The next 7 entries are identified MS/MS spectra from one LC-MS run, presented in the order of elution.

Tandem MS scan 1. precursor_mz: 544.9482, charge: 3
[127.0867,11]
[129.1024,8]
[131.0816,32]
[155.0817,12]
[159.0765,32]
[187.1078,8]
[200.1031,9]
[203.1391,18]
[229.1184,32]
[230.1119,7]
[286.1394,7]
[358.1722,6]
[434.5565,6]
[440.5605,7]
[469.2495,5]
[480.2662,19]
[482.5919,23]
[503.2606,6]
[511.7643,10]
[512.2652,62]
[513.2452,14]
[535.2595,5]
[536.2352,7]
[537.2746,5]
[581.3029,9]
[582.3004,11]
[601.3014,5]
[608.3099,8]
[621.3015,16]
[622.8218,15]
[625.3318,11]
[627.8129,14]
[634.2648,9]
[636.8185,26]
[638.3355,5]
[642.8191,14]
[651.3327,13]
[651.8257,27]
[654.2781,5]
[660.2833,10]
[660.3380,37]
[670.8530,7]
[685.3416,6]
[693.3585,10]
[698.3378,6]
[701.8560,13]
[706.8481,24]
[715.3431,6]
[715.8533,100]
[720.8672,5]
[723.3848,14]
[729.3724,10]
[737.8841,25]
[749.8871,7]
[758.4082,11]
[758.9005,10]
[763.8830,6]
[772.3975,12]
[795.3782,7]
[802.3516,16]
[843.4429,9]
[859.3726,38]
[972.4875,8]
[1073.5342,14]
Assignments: 203.1391 (y2+ +LA) | 638.3355 (y12++) | 737.8841 (y14++ +AQ) | 159.0765 (b2+ +SA) | 230.1119 (b3+ +A) | 358.1722 (b4+ +Q) | 608.3099 (b12++) | 651.8257 (b13++ +S) | 715.8533 (b14++ +Q) | 772.3975 (b15++ +L) | 693.3585 (y13-H2O++) | 729.3724 (y14-NH3++) | 642.8191 (b13-H2O++) | 706.8481 (b14-H2O++) | 763.8830 (b15-NH3++) | 131.0816 (a2+)
Potential peptides:
* SAAQTEKGGRTQSQLA	strong

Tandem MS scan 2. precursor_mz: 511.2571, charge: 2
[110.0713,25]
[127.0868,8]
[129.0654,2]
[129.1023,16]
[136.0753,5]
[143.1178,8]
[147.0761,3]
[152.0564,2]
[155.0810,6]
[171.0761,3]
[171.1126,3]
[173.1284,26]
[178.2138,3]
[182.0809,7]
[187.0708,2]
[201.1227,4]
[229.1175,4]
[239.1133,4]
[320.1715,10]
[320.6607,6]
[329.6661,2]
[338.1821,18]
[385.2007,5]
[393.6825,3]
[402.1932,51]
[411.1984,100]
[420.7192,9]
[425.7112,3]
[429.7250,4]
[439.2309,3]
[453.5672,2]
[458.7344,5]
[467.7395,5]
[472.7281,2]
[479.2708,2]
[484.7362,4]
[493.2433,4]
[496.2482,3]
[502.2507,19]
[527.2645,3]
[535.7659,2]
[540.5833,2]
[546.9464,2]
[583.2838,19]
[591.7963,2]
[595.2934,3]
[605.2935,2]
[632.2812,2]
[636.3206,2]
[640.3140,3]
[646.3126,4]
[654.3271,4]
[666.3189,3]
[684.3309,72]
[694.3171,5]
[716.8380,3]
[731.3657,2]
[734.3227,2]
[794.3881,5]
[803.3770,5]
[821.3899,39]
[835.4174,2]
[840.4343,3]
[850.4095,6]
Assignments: 182.0809 (y1+ +Y) | 496.2482 (y4+ +RSA) | 583.2838 (y5+ +S) | 684.3309 (y6+ +T) | 821.3899 (y7+ +H) | 411.1984 (y7++) | 467.7395 (y8++ +L) | 201.1227 (b2+ +SL) | 338.1821 (b3+ +H) | 439.2309 (b4+ +T) | 385.2007 (b7++ +SRS) | 840.4343 (b8+ +A) | 420.7192 (b8++) | 666.3189 (y6-H2O+) | 803.3770 (y7-H2O+) | 402.1932 (y7-H2O++) | 458.7344 (y8-H2O++) | 320.1715 (b3-H2O+) | 173.1284 (a2+) | 502.2507 (precursor-H2O++) | 239.1133 (HT internal) | 110.0713 (imm H) | 136.0753 (imm Y)
Potential peptides:
* SLHTSRSAY	very strong

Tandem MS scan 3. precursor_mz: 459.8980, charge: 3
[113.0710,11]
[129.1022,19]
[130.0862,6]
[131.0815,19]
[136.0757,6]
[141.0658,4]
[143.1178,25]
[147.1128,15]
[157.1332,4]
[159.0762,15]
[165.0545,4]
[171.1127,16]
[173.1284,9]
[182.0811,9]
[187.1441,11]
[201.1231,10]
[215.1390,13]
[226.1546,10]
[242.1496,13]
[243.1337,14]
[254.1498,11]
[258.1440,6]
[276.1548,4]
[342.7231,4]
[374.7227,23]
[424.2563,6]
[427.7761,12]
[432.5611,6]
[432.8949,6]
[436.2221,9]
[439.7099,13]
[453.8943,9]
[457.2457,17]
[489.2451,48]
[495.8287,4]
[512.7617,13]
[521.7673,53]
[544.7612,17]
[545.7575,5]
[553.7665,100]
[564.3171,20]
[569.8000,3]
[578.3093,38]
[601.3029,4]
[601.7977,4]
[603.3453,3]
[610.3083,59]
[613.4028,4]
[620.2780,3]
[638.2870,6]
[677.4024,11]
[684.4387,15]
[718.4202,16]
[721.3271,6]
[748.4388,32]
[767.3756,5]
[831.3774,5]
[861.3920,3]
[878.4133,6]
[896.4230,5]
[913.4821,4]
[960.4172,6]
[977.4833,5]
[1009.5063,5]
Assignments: 147.1128 (y1+ +K) | 276.1548 (y2+ +E) | 878.4133 (y7+) | 439.7099 (y7++) | 977.4833 (y8+ +V) | 489.2451 (y8++) | 553.7665 (y9++ +E) | 610.3083 (y10++ +I) | 159.0762 (b2+ +GT) | 129.1022 (y1-H2O+) | 130.0862 (y1-NH3+) | 258.1440 (y2-H2O+) | 861.3920 (y7-NH3+) | 913.4821 (y8-CH4SO+) | 457.2457 (y8-CH4SO++) | 521.7673 (y9-CH4SO++) | 544.7612 (y9-H2O++) | 578.3093 (y10-CH4SO++) | 601.3029 (y10-H2O++) | 601.7977 (y10-NH3++) | 141.0658 (b2-H2O+) | 254.1498 (b3-H2O+) | 131.0815 (a2+) | 453.8943 (precursor-H2O+++) | 187.1441 (TI-CO internal) | 215.1390 (TI internal) | 243.1337 (IE internal)
Potential peptides:
* GTIEVQRGNM[Oxidation]EK	very strong

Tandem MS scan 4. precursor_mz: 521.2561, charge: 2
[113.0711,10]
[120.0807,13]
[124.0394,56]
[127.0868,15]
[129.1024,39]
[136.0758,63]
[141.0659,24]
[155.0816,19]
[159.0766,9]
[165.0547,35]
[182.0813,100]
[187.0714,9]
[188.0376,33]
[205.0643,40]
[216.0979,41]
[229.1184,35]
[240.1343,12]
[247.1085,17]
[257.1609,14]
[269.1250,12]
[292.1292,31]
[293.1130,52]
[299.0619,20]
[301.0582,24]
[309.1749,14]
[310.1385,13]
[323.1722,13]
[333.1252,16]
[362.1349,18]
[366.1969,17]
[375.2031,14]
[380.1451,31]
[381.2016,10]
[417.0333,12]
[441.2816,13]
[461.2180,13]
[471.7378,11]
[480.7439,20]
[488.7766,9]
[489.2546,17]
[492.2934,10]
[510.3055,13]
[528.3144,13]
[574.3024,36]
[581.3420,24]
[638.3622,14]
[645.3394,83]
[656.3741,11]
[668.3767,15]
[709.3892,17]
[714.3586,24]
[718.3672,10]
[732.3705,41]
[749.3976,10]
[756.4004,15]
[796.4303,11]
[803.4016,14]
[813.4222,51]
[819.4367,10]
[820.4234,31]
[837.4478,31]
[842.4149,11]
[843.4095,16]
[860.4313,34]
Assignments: 182.0813 (y1+ +Y) | 310.1385 (y2+ +Q) | 709.3892 (y6+) | 837.4478 (y7+ +Q) | 205.0643 (b2+ +GM[Oxidation]) | 333.1252 (b3+ +Q) | 461.2180 (b4+ +K) | 574.3024 (b5+ +L) | 645.3394 (b6+ +A) | 323.1722 (b6++) | 732.3705 (b7+ +S) | 860.4313 (b8+ +Q) | 292.1292 (y2-H2O+) | 293.1130 (y2-NH3+) | 380.1451 (y3-NH3+) | 819.4367 (y7-H2O+) | 820.4234 (y7-NH3+) | 141.0659 (b2-CH4SO+) | 269.1250 (b3-CH4SO+) | 510.3055 (b5-CH4SO+) | 581.3420 (b6-CH4SO+) | 668.3767 (b7-CH4SO+) | 714.3586 (b7-H2O+) | 796.4303 (b8-CH4SO+) | 842.4149 (b8-H2O+) | 843.4095 (b8-NH3+) | 489.2546 (precursor-CH4SO++) | 159.0766 (AS internal) | 216.0979 (SQ internal) | 257.1609 (QK internal) | 441.2816 (QKLA internal) | 136.0758 (imm Y)
Potential peptides:
* GM[Oxidation]QKLASQY	very strong

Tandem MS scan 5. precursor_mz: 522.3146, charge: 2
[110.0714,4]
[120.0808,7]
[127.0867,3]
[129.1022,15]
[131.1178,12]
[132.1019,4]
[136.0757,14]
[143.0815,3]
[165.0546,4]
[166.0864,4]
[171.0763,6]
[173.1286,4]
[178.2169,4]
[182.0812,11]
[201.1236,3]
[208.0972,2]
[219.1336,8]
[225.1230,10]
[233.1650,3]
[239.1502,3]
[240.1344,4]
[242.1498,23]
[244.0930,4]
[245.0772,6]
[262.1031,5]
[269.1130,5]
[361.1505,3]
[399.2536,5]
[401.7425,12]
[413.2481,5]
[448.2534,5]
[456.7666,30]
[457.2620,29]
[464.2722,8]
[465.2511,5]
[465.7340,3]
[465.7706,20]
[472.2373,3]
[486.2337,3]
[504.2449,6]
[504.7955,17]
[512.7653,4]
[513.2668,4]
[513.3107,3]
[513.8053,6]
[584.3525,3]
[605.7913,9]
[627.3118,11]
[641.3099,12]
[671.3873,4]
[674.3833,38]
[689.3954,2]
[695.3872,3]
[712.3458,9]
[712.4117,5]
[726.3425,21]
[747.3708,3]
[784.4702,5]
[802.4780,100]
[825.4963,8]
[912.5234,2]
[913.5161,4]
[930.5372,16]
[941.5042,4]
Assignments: 132.1019 (y1+ +L) | 219.1336 (y2+ +S) | 674.3833 (y6+) | 802.4780 (y7+ +K) | 401.7425 (y7++) | 930.5372 (y8+ +Q) | 465.7706 (y8++) | 242.1498 (b2+ +IQ) | 712.4117 (b6+) | 825.4963 (b7+ +L) | 413.2481 (b7++) | 912.5234 (b8+ +S) | 456.7666 (b8++) | 201.1236 (y2-H2O+) | 784.4702 (y7-H2O+) | 913.5161 (y8-NH3+) | 457.2620 (y8-NH3++) | 225.1230 (b2-NH3+) | 695.3872 (b6-NH3+) | 448.2534 (b8-NH3++) | 513.3107 (precursor-H2O++) | 513.8053 (precursor-NH3++)
Potential peptides:
* IQKGRELSL	very strong

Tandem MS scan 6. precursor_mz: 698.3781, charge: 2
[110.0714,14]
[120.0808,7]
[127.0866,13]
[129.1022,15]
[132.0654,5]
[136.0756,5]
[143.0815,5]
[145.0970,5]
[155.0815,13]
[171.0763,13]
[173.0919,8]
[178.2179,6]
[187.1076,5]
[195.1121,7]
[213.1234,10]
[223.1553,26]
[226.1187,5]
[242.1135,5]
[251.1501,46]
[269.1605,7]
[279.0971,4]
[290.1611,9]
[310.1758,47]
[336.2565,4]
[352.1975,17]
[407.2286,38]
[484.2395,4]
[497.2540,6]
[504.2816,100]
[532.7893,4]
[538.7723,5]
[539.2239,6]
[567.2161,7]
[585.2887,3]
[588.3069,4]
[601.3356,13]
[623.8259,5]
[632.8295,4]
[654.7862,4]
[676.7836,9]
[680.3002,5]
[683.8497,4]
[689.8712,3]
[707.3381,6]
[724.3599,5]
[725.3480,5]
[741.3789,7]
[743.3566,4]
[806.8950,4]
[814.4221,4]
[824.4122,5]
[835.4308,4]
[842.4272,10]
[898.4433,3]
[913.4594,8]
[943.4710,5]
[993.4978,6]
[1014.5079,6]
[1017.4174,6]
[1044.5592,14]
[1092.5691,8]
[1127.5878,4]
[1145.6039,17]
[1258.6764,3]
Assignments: 1044.5592 (y10+) | 1145.6039 (y11+ +T) | 251.1501 (b2+ +HL) | 352.1975 (b3+ +T) | 707.3381 (b6+ +PEE) | 835.4308 (b7+ +K) | 993.4978 (b9+ +SA) | 497.2540 (b9++) | 1092.5691 (b10+ +V) | 632.8295 (b12++ +TA) | 1127.5878 (y11-H2O+) | 588.3069 (b11-H2O++) | 623.8259 (b12-H2O++) | 223.1553 (a2+) | 484.2395 (PEEK internal) | 110.0714 (imm H)
Potential peptides:
* HLTPEEKSAVTAL	very strong

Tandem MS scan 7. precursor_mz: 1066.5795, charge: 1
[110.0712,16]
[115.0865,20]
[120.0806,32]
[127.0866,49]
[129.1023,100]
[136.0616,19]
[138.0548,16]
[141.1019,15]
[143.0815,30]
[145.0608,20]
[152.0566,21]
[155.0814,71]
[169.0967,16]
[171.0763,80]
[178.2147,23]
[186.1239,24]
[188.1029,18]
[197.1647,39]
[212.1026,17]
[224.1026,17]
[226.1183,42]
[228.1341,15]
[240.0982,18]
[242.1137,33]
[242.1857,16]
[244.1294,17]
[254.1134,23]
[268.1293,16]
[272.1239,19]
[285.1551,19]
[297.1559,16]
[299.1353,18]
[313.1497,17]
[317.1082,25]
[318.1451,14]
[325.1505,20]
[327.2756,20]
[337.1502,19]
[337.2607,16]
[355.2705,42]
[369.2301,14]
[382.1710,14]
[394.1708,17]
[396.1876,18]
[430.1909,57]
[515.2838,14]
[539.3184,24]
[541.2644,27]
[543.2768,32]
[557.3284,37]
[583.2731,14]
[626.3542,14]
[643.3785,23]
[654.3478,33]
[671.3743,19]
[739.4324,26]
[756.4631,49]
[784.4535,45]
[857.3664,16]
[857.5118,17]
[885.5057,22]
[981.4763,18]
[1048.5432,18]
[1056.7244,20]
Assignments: 242.1857 (b2+ +KI) | 355.2705 (b3+ +I) | 557.3284 (b5+ +SD) | 671.3743 (b6+ +N) | 784.4535 (b7+ +L) | 885.5057 (b8+ +T) | 539.3184 (b5-H2O+) | 654.3478 (b6-NH3+) | 327.2756 (a3+) | 643.3785 (a6+) | 756.4631 (a7+) | 857.5118 (a8+)
Potential peptides:
* KIISDNLTY	very strong

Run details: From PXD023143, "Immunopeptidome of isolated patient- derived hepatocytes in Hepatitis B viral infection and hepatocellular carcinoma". The sample was taken from Homo sapiens. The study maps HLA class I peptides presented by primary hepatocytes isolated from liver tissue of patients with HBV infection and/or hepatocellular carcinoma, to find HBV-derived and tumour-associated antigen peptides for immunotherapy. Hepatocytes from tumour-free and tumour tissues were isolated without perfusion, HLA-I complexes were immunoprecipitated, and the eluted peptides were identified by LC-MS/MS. Sample details: extract: HLA-I bound peptides (immunoprecipitation). No protease was used to prepare these peptides. Fragmentation was carried out by HCD, with Orbitrap Fusion Lumos as the instrument.